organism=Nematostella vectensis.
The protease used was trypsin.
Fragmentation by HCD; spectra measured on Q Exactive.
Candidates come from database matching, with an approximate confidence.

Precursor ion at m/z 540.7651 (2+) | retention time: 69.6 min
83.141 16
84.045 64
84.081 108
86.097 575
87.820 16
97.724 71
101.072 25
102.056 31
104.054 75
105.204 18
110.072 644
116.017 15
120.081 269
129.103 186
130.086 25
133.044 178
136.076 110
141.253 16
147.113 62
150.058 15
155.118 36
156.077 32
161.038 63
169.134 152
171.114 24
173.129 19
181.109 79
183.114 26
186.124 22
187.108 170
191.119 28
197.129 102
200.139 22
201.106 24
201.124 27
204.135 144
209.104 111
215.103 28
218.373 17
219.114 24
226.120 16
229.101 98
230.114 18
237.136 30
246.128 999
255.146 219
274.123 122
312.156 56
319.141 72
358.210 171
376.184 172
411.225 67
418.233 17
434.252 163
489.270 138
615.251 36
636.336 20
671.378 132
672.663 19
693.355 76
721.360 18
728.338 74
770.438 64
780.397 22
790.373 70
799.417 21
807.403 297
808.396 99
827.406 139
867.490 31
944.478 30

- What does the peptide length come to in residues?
  Peptide length = 10 residues.

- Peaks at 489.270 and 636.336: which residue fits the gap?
  Here the gap is 147.066, a match for phenylalanine (F) with its residue mass of 147.068.

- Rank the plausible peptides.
  C(+57.02)INGFLGDGK
Confidence in the match: near certain, 99%
Next best: none

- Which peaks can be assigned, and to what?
  147.113 (y1), 204.135 (y2), 376.184 (y4), 489.270 (y5), 636.336 (y6), 693.355 (y7), 807.403 (y8), 274.123 (b2), 129.103 (y1-H2O), 130.086 (y1-NH3), 186.124 (y2-H2O), 187.108 (y2-NH3), 790.373 (y8-NH3), 133.044 (a1), 246.128 (a2), 171.114 (internal LG), 319.141 (internal NGF), 84.081 (imm. K-NH3), 86.097 (imm. L/I), 120.081 (imm. F)

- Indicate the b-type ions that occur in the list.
  b2.